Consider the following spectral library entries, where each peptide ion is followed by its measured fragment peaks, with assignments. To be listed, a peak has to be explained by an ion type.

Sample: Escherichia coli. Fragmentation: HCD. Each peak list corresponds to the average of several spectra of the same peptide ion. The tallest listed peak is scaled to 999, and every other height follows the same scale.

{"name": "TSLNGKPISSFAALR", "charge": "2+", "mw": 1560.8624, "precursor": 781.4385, "mz": [120.081, 143.082, 157.134, 158.093, 161.092, 171.077, 175.119, 183.149, 185.129, 186.124, 189.087, 211.144, 256.166, 284.162, 288.203, 397.218, 430.279, 456.211, 481.279, 545.327, 573.835, 584.306, 664.378, 751.413, 772.927, 864.491, 943.537, 944.521, 961.548, 1089.634, 1146.666, 1243.678], "intensity": [55, 11, 49, 18, 43, 26, 121, 45, 35, 86, 97, 31, 19, 84, 15, 13, 17, 18, 59, 31, 26, 38, 36, 114, 56, 39, 16, 21, 999, 32, 73, 16], "label": ["imm(F)", "internal-AA", "internal-AL-28", "y1-17", "a2", "b2-18", "y1", "internal-PI-28", "internal-AL", "internal-GK", "b2", "internal-PI", "internal-AAL", "b3-18", "y2", "internal-NGKP", "y4", "b5-17", "y9^2+", "y10^2+", "y11^2+", "b6-17", "y6", "y7", "precursor-17^2+", "y8", "y9-18", "y9-17", "y9", "y10", "y11", "y12-17"]}
Estimated confidence: 0.99

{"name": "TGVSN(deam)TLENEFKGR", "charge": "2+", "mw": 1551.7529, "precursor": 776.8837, "mz": [120.081, 131.081, 141.066, 159.076, 175.118, 187.107, 189.086, 217.081, 230.150, 232.140, 240.134, 244.128, 258.144, 286.104, 304.114, 327.166, 333.191, 345.176, 360.234, 442.188, 460.203, 496.760, 507.303, 543.241, 547.284, 604.797, 636.345, 639.307, 639.806, 648.313, 697.846, 726.361, 726.867, 750.387, 767.878, 879.428, 992.513, 1093.554, 1191.571, 1208.587, 1277.603, 1278.601, 1295.620], "intensity": [83, 74, 71, 553, 184, 167, 66, 132, 92, 428, 88, 66, 521, 66, 88, 187, 123, 267, 198, 89, 149, 100, 224, 64, 447, 424, 121, 146, 153, 999, 201, 159, 183, 471, 280, 471, 643, 593, 88, 806, 95, 112, 949], "label": ["imm(F)", "a2", "b2-18", "b2", "y1", "internal-VS", "internal-N(deam)T-28", "internal-N(deam)T", "a3", "y2", "b3-18", "internal-GVS", "b3", "internal-SN(deam)T-18", "internal-SN(deam)T", "b4-18", "internal-FKG", "b4", "y3", "b5-18", "b5", "y8^2+", "y4", "b6-18", "y9^2+", "y10^2+", "y5", "y11-18^2+", "y11-17^2+", "y11^2+", "y12^2+", "y13^2+", "y13^2+ isotope", "y6", "precursor-18^2+", "y7", "y8", "y9", "y10-17", "y10", "y11-18", "y11-17", "y11"]}
Estimated confidence: 0.99

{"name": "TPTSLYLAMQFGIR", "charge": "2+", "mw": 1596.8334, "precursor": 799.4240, "mz": [120.081, 136.076, 158.093, 171.113, 175.119, 181.097, 199.108, 268.130, 272.161, 282.145, 286.140, 300.155, 369.177, 387.189, 399.226, 472.277, 482.262, 500.271, 620.352, 751.393, 822.430, 935.515, 1098.578, 1211.663, 1298.695, 1399.741], "intensity": [803, 676, 103, 477, 576, 149, 454, 141, 148, 98, 147, 157, 280, 181, 116, 129, 232, 138, 147, 373, 708, 724, 999, 312, 377, 344], "label": ["imm(F)", "imm(Y)", "y1-17", "a2", "y1", "b2-18", "b2", "internal-PTS-18", "a3", "b3-18", "internal-PTS", "b3", "b4-18", "b4", "internal-PTSL", "a5", "b5-18", "b5", "y5", "y6", "y7", "y8", "y9", "y10", "y11", "y12"]}
Estimated confidence: 0.99